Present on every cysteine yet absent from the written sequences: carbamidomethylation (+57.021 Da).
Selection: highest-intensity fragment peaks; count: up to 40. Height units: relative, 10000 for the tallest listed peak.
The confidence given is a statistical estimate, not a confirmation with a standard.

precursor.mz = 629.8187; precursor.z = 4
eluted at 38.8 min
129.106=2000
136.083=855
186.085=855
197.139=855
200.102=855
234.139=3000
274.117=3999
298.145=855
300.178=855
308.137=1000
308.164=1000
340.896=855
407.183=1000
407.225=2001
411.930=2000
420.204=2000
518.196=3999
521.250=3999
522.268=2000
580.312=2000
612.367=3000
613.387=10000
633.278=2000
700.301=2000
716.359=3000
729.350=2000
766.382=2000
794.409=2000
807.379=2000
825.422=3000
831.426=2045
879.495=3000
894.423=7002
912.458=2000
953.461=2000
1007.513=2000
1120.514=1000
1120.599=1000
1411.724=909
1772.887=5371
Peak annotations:
894.423: y(9)
1772.887: y(17)
274.117: b(2)
518.196: b(4)
521.250: y(5)
234.139: y(2)
420.204: y(4)
807.379: y(8)
912.458: b(8)-H2O
1007.513: y(10)
1120.599: y(11)
Top candidate: ICEDILSVLTDHLISSAQTGESK
Confidence in the match: 0.90
Modifications: only the fixed ones | Molecular formula: C106H178N28O40S | Calculated monoisotopic mass: 2515.2476 Da | Precursor mass error: -0.8 ppm | Explained intensity: 39% | Bonds covered: 10 of 22 | Measured neutral mass: 2515.246 Da | Stretches of unproven order: I1-C2, E3-D4, S7-H12, S16-Q18, G20-E21, S22-K23

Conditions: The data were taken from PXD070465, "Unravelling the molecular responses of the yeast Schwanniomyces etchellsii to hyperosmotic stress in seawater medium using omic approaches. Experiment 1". Sample conditions: organism: Schwanniomyces etchellsii; strain: CECT 11406; material: yeast cells. Proteolysis: trypsin. The instrument was TripleTOF 6600+.